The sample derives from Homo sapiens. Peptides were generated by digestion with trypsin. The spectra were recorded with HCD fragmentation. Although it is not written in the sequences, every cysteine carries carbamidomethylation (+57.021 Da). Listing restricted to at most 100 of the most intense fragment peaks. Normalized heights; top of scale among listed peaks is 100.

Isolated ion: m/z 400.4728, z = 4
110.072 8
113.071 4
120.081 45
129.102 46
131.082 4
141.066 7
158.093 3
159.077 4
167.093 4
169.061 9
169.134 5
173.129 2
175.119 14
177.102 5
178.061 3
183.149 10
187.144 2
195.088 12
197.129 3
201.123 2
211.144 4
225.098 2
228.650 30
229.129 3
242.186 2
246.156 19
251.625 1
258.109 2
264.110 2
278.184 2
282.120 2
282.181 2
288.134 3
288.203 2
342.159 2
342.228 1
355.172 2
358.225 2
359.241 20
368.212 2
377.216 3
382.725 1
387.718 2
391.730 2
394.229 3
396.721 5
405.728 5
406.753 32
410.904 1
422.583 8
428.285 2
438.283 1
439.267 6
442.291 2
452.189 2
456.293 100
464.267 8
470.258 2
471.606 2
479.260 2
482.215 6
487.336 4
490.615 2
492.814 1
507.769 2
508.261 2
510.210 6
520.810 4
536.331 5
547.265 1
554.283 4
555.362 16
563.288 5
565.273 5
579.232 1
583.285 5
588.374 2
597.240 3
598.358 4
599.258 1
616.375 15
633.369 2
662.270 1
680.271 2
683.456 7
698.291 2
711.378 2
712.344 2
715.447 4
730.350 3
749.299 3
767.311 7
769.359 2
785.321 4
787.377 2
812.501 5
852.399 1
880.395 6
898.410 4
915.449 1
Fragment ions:
- y1, 175.12
- y2, 246.16
- y3, 359.24
- y4, 456.29
- y4++, 228.65
- y5, 555.36
- y5++, 278.18
- y6, 683.46
- y6++, 342.23
- y8++, 442.29
- y9++, 492.81
- y10++, 536.33
- y12++, 633.37
- y12+++, 422.58
- y13+++, 471.61
- y14+++, 490.62
- y14++++, 368.21
- y1-NH3, 158.09
- y2-NH3, 229.13
- y4-H2O, 438.28
- y4-NH3, 439.27
- b2-H2O, 169.06
- b5-H2O, 510.21
- b6-H2O, 597.24
- b7-H2O, 698.29
- b8-H2O, 785.32
- b9-H2O, 898.41
- b11-H2O++, 563.29
- a2, 159.08
- int GH-CO, 167.09
- int VP-CO, 169.13
- int SL-CO, 173.13
- int PL-CO, 183.15
- int GH, 195.09
- int VP, 197.13
- int SL, 201.12
- int PL, 211.14
- int HS, 225.10
- int LK, 242.19
- int GHS-H2O, 264.11
- int GHS, 282.12
- int PLA, 282.18
- int FGH, 342.16
- int SLKV, 428.29
- imm H, 110.07
- imm F, 120.08
Match: EGFGHSTSLKVPLAR
Estimated probability: 0.99
Modified residues: none
Chemical formula: C71H115N21O21
Calculated mass: 1597.8576 Da
Precursor mass error: +2.8 ppm
Matched intensity: 61%
Backbone bonds with an ion: 12 of 14
Protein match: Ligand-dependent corepressor (LCOR, Q96JN0)
Protein's organism: Homo sapiens
Precursor neutral mass: 1597.862 Da
Order not fixed by the main ion series: G4-H5, S8-L9